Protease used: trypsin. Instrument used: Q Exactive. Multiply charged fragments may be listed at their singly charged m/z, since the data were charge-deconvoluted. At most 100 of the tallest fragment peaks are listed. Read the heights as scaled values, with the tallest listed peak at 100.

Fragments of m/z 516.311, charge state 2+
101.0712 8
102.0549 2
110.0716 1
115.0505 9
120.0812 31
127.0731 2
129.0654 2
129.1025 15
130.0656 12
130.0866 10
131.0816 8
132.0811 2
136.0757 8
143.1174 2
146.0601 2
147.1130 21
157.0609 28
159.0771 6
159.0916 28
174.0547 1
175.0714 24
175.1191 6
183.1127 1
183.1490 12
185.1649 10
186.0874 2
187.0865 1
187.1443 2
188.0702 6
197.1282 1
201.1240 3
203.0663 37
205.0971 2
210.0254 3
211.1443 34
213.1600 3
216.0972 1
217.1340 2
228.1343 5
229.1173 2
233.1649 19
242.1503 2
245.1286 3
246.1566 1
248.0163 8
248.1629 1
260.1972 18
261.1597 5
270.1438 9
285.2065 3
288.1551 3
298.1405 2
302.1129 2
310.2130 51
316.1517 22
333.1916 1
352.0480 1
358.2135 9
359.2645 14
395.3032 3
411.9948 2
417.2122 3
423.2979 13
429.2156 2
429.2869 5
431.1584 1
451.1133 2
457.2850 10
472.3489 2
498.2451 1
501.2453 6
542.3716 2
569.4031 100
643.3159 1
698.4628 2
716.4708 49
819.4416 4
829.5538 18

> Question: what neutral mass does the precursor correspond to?
Evaluating 2 × (m/z − 1.00728) gives 1030.607 Da.

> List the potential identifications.
SDLFPLVIK
Confidence in the match: near certain, 99%

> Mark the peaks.
569.40 (y5); 310.21 (internal PLV); 716.47 (y6); 203.07 (b2); 211.14 (internal PL); 120.08 (Imm-F); 175.07 (a2); 316.15 (b3); 147.11 (y1); 233.16 (internal LF-CO); 829.55 (y7); 260.20 (y2); 129.10 (y1-H2O); 359.26 (y3); 423.30 (internal PLVI); 183.15 (internal PL-CO); 457.29 (internal FPLV); 185.16 (internal LV-CO); 130.09 (y1-NH3); 358.21 (internal LFP); 261.16 (internal LF); 201.12 (internal DL-CO); 288.16 (a3); 285.21 (y5^2); 213.16 (internal LV); 245.13 (internal FP); 217.13 (internal FP-CO); 472.35 (y4); 229.12 (internal DL); 298.14 (b3-H2O)